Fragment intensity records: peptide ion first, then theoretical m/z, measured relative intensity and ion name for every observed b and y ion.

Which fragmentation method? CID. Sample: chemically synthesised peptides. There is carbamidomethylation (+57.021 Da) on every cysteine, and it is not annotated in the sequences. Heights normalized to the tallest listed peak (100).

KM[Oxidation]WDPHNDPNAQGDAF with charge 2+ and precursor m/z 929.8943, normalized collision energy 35
(276.138 1) [b2]
(352.150 1) [y3]
(409.172 1) [y4]
(462.217 1) [b3]
(537.230 3) [y5]
(569.243 1) [b9 2+]
(577.244 58) [b4]
(593.250 1) [y11 2+]
(608.267 3) [y6]
(626.264 1) [b10 2+]
(661.783 1) [b11 2+]
(674.297 1) [b5]
(722.310 1) [y7]
(725.812 13) [b12 2+]
(754.323 3) [b13 2+]
(792.329 1) [y14 2+]
(811.836 26) [b14 2+]
(819.363 40) [y8]
(847.355 33) [b15 2+]
(865.847 8) [y15 2+]
(934.390 1) [y9]
(1040.425 34) [b8]
(1048.433 4) [y10]
(1137.478 1) [b9]
(1185.492 2) [y11]
(1251.521 2) [b10]
(1282.545 100) [y12]
(1322.558 7) [b11]
(1397.572 2) [y13]
(1450.617 1) [b12]
(1583.651 2) [y14]
(1622.665 1) [b14]
(1730.686 1) [y15]

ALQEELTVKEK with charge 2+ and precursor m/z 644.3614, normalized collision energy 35
(185.128 3) [b2]
(276.155 18) [y2]
(302.687 1) [y5 2+]
(313.187 12) [b3]
(359.229 1) [y6 2+]
(404.250 37) [y3]
(423.750 3) [y7 2+]
(442.230 12) [b4]
(488.271 1) [y8 2+]
(503.319 27) [y4]
(552.301 59) [y9 2+]
(571.272 22) [b5]
(571.309 22) [b10 2+]
(604.366 64) [y5]
(608.843 41) [y10 2+]
(684.356 11) [b6]
(717.451 59) [y6]
(785.404 10) [b7]
(846.493 66) [y7]
(884.472 10) [b8]
(975.536 100) [y8]
(1012.567 2) [b9]
(1103.594 39) [y9]
(1141.610 25) [b10]

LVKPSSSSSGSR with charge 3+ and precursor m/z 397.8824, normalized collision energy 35
(171.131 4) [b3 2+]
(175.119 6) [y1]
(203.606 4) [y4 2+]
(213.160 24) [b2]
(219.657 2) [b4 2+]
(262.151 2) [y2]
(263.173 2) [b5 2+]
(306.689 4) [b6 2+]
(319.172 23) [y3]
(334.154 5) [y7 2+]
(341.255 16) [b3]
(350.205 13) [b7 2+]
(393.721 10) [b8 2+]
(406.204 28) [y4]
(426.196 14) [y9 2+]
(438.307 1) [b4]
(465.748 5) [b10 2+]
(490.244 100) [y10 2+]
(493.237 16) [y5]
(509.264 3) [b11 2+]
(539.778 18) [y11 2+]
(580.269 2) [y6]
(612.372 4) [b6]
(699.404 5) [b7]
(786.436 3) [b8]
(851.385 1) [y9]

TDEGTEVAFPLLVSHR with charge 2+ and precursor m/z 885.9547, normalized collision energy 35
(312.178 2) [y2]
(346.124 1) [b3]
(399.210 20) [y3]
(403.146 1) [b4]
(498.278 15) [y4]
(504.194 2) [b5]
(520.306 1) [y9 2+]
(611.362 10) [y5]
(633.236 5) [b6]
(634.362 2) [y11 2+]
(684.885 3) [y12 2+]
(713.396 10) [y13 2+]
(724.446 3) [y6]
(732.305 10) [b7]
(777.917 38) [y14 2+]
(803.342 11) [b8]
(821.499 100) [y7]
(835.431 2) [y15 2+]
(950.410 12) [b9]
(968.568 58) [y8]
(1039.605 66) [y9]
(1047.463 1) [b10]
(1138.673 26) [y10]
(1160.547 2) [b11]
(1267.716 10) [y11]
(1273.631 5) [b12]
(1368.763 1) [y12]
(1372.699 7) [b13]
(1425.785 1) [y13]
(1459.731 1) [b14]
(1554.828 1) [y14]
(1596.790 2) [b15]

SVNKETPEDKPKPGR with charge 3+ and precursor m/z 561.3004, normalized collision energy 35
(165.100 1) [y3 2+]
(175.119 1) [y1]
(187.108 5) [b2]
(215.126 1) [b4 2+]
(229.148 1) [y4 2+]
(232.140 1) [y2]
(277.674 7) [y5 2+]
(279.648 1) [b5 2+]
(301.151 6) [b3]
(329.193 14) [y3]
(330.172 2) [b6 2+]
(341.722 43) [y6 2+]
(399.235 34) [y7 2+]
(429.246 5) [b4]
(443.219 3) [b8 2+]
(457.288 7) [y4]
(463.756 3) [y8 2+]
(500.733 2) [b9 2+]
(512.283 38) [y9 2+]
(554.341 100) [y5]
(627.328 73) [y11 2+]
(659.336 17) [b6]
(677.354 3) [b12 2+]
(682.436 20) [y6]
(691.375 41) [y12 2+]
(725.880 1) [b13 2+]
(748.397 81) [y13 2+]
(754.391 3) [b14 2+]
(756.389 2) [b7]
(797.463 6) [y7]
(885.431 16) [b8]
(926.505 1) [y8]
(1000.458 21) [b9]
(1023.558 4) [y9]
(1124.606 2) [y10]
(1128.553 2) [b10]
(1253.648 1) [y11]
(1353.701 1) [b12]

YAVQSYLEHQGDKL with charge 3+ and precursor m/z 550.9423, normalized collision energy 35
(188.116 1) [y3 2+]
(235.108 13) [b2]
(260.197 1) [y2]
(334.176 3) [b3]
(349.185 2) [y6 2+]
(375.224 1) [y3]
(413.706 2) [y7 2+]
(432.245 2) [y4]
(462.235 4) [b4]
(470.248 6) [y8 2+]
(546.261 1) [b9 2+]
(551.780 1) [y9 2+]
(560.304 1) [y5]
(595.296 17) [y10 2+]
(610.291 1) [b10 2+]
(659.325 33) [y11 2+]
(696.315 3) [b12 2+]
(697.363 3) [y6]
(708.859 100) [y12 2+]
(712.330 3) [b6]
(744.378 25) [y13 2+]
(760.362 14) [b13 2+]
(825.414 1) [b7]
(826.405 2) [y7]
(939.489 1) [y8]
(954.457 1) [b8]
(1091.516 1) [b9]
(1102.553 1) [y9]
(1189.585 1) [y10]
(1219.574 1) [b10]
(1391.623 1) [b12]

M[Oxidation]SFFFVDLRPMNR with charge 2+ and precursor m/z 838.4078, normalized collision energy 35
(382.143 3) [b3]
(393.724 19) [y6 2+]
(451.237 1) [y7 2+]
(500.771 1) [y8 2+]
(517.255 12) [y4]
(529.212 7) [b4]
(574.306 1) [y9 2+]
(580.284 1) [b9 2+]
(673.356 4) [y5]
(676.280 8) [b5]
(694.331 3) [b11 2+]
(721.374 9) [y11 2+]
(751.352 4) [b12 2+]
(775.348 8) [b6]
(786.440 100) [y6]
(890.375 25) [b7]
(1003.459 1) [b8]
(1147.604 1) [y9]
(1159.560 7) [b9]
(1256.613 1) [b10]
(1294.672 1) [y10]
(1387.654 1) [b11]
(1528.773 1) [y12]

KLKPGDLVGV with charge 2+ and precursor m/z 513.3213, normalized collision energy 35
(175.108 14) [y2]
(242.186 33) [b2]
(274.176 10) [y3]
(320.195 2) [b6 2+]
(370.281 60) [b3]
(376.737 10) [b7 2+]
(387.260 6) [y4]
(392.732 2) [y8 2+]
(426.271 85) [b8 2+]
(449.274 2) [y9 2+]
(454.782 30) [b9 2+]
(467.334 11) [b4]
(502.287 1) [y5]
(524.355 2) [b5]
(559.309 1) [y6]
(639.382 21) [b6]
(656.361 100) [y7]
(752.466 29) [b7]
(784.456 31) [y8]
(851.535 40) [b8]
(897.540 38) [y9]
(908.556 8) [b9]

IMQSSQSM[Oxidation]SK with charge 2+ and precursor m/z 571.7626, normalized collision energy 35
(234.145 6) [y2]
(245.132 21) [b2]
(298.639 1) [y5 2+]
(342.155 2) [y6 2+]
(373.190 26) [b3]
(381.180 11) [y3]
(449.700 93) [y8 2+]
(460.222 11) [b4]
(468.212 32) [y4]
(515.221 46) [y9 2+]
(547.254 15) [b5]
(596.271 18) [y5]
(675.313 13) [b6]
(683.303 32) [y6]
(762.345 5) [b7]
(770.335 89) [y7]
(898.393 100) [y8]
(909.380 8) [b8]
(996.412 9) [b9]
(1029.434 7) [y9]